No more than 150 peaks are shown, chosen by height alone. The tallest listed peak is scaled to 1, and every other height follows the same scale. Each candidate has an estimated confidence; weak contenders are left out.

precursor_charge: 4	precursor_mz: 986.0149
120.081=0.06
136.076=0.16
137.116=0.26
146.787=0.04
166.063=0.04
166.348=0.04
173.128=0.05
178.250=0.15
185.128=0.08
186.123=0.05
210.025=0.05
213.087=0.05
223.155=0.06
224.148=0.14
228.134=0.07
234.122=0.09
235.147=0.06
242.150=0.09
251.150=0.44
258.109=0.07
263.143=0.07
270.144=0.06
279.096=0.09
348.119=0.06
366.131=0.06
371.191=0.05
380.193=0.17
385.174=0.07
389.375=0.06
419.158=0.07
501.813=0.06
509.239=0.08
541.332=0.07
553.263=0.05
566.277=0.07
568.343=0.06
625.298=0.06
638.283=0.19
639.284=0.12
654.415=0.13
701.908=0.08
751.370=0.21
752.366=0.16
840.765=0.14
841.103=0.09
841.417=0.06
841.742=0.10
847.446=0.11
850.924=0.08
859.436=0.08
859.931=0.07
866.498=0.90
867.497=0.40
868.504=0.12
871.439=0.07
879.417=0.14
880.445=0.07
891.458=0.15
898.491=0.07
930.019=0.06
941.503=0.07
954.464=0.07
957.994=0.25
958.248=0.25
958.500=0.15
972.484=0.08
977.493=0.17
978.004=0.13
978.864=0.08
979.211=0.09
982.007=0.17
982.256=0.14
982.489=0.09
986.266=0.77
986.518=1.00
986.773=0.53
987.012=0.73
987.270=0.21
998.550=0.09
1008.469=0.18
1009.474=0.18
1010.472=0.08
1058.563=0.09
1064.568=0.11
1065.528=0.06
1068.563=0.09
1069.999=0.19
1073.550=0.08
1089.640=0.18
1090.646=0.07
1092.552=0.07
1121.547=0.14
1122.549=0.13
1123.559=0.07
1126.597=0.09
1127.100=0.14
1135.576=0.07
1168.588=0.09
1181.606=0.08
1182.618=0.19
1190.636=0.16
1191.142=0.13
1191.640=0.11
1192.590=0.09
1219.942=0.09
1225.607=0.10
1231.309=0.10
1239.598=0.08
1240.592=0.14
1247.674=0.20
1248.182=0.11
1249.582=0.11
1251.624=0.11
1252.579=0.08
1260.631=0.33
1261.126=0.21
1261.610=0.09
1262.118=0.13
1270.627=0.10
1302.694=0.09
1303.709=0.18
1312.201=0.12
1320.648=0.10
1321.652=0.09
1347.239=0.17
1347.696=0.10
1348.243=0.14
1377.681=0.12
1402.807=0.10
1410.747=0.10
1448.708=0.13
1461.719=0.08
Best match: LHEEEIQELQAQIQEQHVQIDVDVSK[Label:13C(6)15N(2)]PDLTAALR[Label:13C(6)15N(4)]
Certainty: 0.99
PTMs: a heavy SILAC label on K26 and a heavy SILAC label on R34
Formula: C157[13C]12H276N42[15N]6O59
Share of listed intensity explained: 34%
Backbone bonds with an ion: 21 of 33
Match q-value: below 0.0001
Source protein: Vimentin (VIM, P08670)
Organism: Homo sapiens
Neutral mass: 3940.030 Da
Order taken from the database: L1-H2, E15-D21, D23-V24, P27-D28, T30-L33
Peak identities: 866.498 is y8, 251.150 is b2, 867.497 is y8 isotope, 751.370 is b6, 638.283 is b5, 1009.474 is b8 isotope, 1089.640 is y10, 1303.709 is y12, 1008.469 is b8, 380.193 is b3, 1190.636 is y21++, 1127.100 is y20++ isotope, 1121.547 is b9, 879.417 is b7, 1122.549 is b9 isotope, 1191.142 is y21++ isotope, 654.415 is y6, 1448.708 is b12, 1262.118 is b21-NH3++ isotope, 868.504 is y8 2nd isotope, 639.284 is b5 isotope, 1191.640 is y21++ 2nd isotope, 1249.582 is b10, 1410.747 is y25++, 1402.807 is y13, 1320.648 is b11, 1261.610 is b21-NH3++, 1321.652 is b11 isotope, 1302.694 is y23-NH3++, 1126.597 is y20++, 1010.472 is b8 2nd isotope, 1181.606 is y21-H2O++, 509.239 is b4, 1461.719 is b25-NH3++, 185.128 is y1, 701.908 is y13++, 1090.646 is y10 isotope, 1123.559 is b9 2nd isotope, 541.332 is y5, 625.298 is b10++, 223.155 is a2, 501.813 is y9++, 371.191 is internal EIQ

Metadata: Source species: Homo sapiens. The sample: strain: PC-3; material: cells; extract: streptavidin pull-down of APEX-biotinylated proteins; silac mix: light empty-vector APEX control and heavy APEX-G3BP1. Proteins were subjected to digestion with trypsin. Which instrument and fragmentation? Orbitrap Fusion Lumos and HCD.